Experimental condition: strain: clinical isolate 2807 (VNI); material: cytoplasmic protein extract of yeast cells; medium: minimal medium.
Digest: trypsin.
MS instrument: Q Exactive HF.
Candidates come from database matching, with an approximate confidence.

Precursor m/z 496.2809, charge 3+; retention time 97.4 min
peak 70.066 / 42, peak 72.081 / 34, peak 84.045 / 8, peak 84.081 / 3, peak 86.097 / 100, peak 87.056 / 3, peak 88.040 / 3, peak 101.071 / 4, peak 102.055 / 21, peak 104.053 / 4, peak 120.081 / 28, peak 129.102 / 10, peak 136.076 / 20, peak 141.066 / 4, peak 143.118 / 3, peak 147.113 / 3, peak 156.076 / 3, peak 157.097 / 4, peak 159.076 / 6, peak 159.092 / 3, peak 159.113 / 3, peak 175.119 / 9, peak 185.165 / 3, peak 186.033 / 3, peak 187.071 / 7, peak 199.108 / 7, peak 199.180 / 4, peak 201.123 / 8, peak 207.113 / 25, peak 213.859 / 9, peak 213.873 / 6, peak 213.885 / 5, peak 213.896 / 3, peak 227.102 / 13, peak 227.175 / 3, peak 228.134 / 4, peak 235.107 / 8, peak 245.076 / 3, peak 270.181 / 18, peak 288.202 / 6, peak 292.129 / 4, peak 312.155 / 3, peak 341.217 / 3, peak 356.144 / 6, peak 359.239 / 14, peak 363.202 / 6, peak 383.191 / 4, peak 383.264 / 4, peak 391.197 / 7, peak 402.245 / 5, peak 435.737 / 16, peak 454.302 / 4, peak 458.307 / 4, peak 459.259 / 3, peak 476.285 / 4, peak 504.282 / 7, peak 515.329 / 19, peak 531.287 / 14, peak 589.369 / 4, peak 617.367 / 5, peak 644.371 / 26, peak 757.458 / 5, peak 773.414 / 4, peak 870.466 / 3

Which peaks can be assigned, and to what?
70.066 is imm P | 72.081 is imm V | 84.045 is imm E-H2O | 86.097 is imm L/I | 102.055 is imm E | 129.102 is int GV-CO | 136.076 is imm Y | 157.097 is int GV | 159.076 is int EG-CO | 175.119 is y1 | 187.071 is int EG | 199.108 is int PE-CO | 199.180 is int LL-CO | 207.113 is a2 | 227.102 is int PE | 227.175 is int LL | 228.134 is int GVA | 235.107 is b2 | 270.181 is int GVL | 288.202 is y2 | 292.129 is b3 | 341.217 is int GVAL | 356.144 is int PEE | 359.239 is y3 | 363.202 is a4 | 383.264 is int GVLL | 391.197 is b4 | 435.737 is y8^2 | 458.307 is y4 | 476.285 is a5 | 504.282 is b5 | 515.329 is y5 | 589.369 is a6 | 617.367 is b6 | 644.371 is y6 | 773.414 is y7 | 870.466 is y8

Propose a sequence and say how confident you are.
AYGVLLPEEGVALR (confidence 0.99)

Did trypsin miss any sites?
Zero.